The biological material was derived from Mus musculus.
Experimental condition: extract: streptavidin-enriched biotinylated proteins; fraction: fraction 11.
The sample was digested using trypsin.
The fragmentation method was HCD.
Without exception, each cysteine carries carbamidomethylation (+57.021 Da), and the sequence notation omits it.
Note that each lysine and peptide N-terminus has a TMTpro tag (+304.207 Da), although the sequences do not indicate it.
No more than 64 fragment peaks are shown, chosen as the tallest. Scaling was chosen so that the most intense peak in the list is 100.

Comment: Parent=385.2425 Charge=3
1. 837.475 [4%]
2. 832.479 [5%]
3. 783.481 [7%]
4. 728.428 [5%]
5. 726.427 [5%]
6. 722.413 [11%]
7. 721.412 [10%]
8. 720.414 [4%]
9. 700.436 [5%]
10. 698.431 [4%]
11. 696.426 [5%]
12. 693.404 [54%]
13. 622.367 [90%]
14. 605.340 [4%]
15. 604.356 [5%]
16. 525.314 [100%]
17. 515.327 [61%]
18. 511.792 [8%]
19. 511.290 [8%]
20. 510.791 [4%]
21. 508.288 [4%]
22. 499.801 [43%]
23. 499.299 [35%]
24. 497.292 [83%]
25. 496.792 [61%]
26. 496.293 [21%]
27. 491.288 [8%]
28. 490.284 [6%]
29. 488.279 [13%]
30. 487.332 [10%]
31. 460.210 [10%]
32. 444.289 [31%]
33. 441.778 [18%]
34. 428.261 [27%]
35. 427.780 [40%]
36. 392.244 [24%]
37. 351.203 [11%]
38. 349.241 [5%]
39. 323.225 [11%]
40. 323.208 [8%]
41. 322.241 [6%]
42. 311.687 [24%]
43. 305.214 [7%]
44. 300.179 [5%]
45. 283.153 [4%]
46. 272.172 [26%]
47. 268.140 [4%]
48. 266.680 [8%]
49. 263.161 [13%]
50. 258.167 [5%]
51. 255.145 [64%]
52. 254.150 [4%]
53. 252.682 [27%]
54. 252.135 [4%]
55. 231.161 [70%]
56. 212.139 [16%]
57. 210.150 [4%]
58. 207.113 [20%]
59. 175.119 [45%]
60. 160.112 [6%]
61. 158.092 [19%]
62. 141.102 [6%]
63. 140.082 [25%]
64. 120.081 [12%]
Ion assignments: y1 at 175.119 | y2 at 272.172 | y5 at 525.314 | y5²⁺ at 263.161 | y6 at 622.367 | y6²⁺ at 311.687 | y7 at 693.404 | b1²⁺ at 231.161 | b2²⁺ at 266.680 | b6²⁺ at 441.778 | y1-NH3 at 158.092 | y2-NH3 at 255.145 | y5-NH3 at 508.288 | y6-NH3 at 605.340 | b2-NH3 at 515.327 | b2-NH3²⁺ at 258.167 | internal PGP at 252.135 | internal VPG at 254.150 | internal PVPG at 351.203 | tag ion at 305.214
Interpretation: RAPVPGPR, 65%; alternatively RAPPVGPR, 30%
The order of two neighbouring residues is in doubt.